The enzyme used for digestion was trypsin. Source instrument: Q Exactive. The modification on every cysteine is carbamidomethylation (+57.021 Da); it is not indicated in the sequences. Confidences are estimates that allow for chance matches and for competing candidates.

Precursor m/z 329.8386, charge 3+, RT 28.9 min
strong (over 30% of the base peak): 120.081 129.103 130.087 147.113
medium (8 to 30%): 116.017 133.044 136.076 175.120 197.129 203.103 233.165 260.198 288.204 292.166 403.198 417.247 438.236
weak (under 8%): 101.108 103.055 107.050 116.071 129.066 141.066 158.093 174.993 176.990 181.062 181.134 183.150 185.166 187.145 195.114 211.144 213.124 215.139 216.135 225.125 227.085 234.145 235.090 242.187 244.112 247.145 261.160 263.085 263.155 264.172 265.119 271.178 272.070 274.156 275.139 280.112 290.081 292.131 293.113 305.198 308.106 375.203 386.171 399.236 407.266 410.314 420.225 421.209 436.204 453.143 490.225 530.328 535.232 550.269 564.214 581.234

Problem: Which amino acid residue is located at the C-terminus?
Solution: Lysine [K].

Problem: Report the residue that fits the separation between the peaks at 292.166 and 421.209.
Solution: The step is 129.043; glutamate (E) has residue mass 129.043 and matches it.

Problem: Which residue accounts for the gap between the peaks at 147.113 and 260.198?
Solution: gap=113.085; residue=leucine or isoleucine (L/I); residue mass=113.084

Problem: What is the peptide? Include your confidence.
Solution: KYECFIK - 0.99

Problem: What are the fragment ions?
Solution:
imm. F 120.081
y1-H2O 129.103
y1 147.113
y1-NH3 130.087
y2 260.198
imm. C(cam) 133.044
int(FI-CO) 233.165
imm. Y 136.076
b2 292.166
b3-H2O 403.198
b3 421.209
int(CF-CO) 280.112
b2-NH3 275.139
y3 407.266
b2-H2O 274.156
a1 101.108
int(CF) 308.106
int(EC) 290.081
y2-H2O 242.187
int(YE) 293.113
a2 264.172
int(EC-H2O) 272.070
int(YE-CO) 265.119
int(YEC) 453.143
y4-NH3 550.269
b4 581.234
int(FI) 261.160
b4-NH3 564.214

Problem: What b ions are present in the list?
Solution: b2, b3 and b4.